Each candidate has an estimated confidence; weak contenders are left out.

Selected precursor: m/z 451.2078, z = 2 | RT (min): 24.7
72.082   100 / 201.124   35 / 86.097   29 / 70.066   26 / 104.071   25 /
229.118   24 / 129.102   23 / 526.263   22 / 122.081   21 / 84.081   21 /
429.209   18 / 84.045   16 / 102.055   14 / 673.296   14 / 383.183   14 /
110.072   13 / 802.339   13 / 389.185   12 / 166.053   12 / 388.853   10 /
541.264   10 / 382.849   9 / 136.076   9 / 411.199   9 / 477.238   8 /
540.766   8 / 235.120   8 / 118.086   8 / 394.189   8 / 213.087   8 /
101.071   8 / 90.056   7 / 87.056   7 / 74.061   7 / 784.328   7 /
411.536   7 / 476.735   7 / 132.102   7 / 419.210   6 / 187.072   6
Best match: VEM[Oxidation]PHSSV
Conf.: 0.99
Mods: oxidation on M3
Chemical formula: C37H60N10O14S
Calculated mass: 900.4011 Da
Share of listed intensity explained: 54%
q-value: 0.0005
Organism: Homo sapiens
Observed mass: 900.401 Da
Residues whose order the peaks leave open: H5-S7
Annotation: P immonium = 70.066, V immonium = 72.082, E-H2O immonium = 84.045, E immonium = 102.055, H immonium = 110.072, y1 = 118.086, a2 = 201.124, b2 = 229.118, int. PH = 235.120, y4-H2O = 411.199, precursor-CH4SO 2+ = 419.210, y4 = 429.209, y5 = 526.263, y6 = 673.296, b7 = 784.328, y7 = 802.339

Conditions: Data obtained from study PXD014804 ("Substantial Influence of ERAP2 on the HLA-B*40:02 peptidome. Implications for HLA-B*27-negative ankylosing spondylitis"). Species sampled: Homo sapiens. Experimental condition: strain: HMy2.C1R transfected with HLA-B*40:02; material: B lymphoblastoid cells; extract: HLA class I-bound peptides (W6/32 immunoaffinity, acid elution). No protease was used to prepare these peptides. Mass spectrometer: Q Exactive. Fragmentation method: HCD.